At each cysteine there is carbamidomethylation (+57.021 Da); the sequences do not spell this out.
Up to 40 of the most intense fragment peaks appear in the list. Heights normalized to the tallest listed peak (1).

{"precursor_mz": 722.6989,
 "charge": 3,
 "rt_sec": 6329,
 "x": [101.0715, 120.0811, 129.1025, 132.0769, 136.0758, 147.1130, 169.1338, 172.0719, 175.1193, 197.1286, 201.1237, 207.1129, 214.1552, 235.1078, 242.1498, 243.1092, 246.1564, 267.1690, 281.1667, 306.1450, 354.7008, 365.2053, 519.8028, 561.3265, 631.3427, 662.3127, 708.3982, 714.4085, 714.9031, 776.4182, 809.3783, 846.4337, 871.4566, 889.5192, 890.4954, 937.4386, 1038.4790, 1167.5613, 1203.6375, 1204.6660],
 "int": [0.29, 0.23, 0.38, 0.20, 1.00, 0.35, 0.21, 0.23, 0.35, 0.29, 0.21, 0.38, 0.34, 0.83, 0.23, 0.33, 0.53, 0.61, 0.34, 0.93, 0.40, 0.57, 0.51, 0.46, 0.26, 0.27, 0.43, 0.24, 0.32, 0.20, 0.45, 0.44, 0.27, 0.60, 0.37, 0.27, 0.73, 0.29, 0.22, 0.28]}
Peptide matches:
- RAHPVFYQGTYSQALNDAK [0.90]
PTMs: none; Calculated mass: 2165.0654 Da; From protein: FAS-associated factor 2 (FAF2, Q96CS3); Location: 149-167; Species: Homo sapiens; Observed mass: 2165.075 Da; Residues whose order the peaks leave open: R1-H3, P4-V5, G9-Y11, S12-Q13, A14-A18
Assignments:
101.07	imm Q
120.08	imm F
129.10	y(1)-H2O+
136.08	imm Y
147.11	y(1)+
201.12	y(2)-NH3+
281.17	b(5)++
354.70	b(6)++
365.21	b(3)+
561.33	b(5)+
631.34	y(6)+
708.40	b(6)+
846.43	y(8)+
871.46	b(7)+
1167.56	y(11)+

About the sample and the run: The biological material was derived from Homo sapiens. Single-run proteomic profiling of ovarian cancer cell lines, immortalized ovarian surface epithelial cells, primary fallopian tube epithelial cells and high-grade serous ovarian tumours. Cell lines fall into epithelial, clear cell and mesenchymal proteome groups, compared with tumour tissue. Recorded for this sample: material: cell line; strain: SNU119. Which fragmentation method? HCD.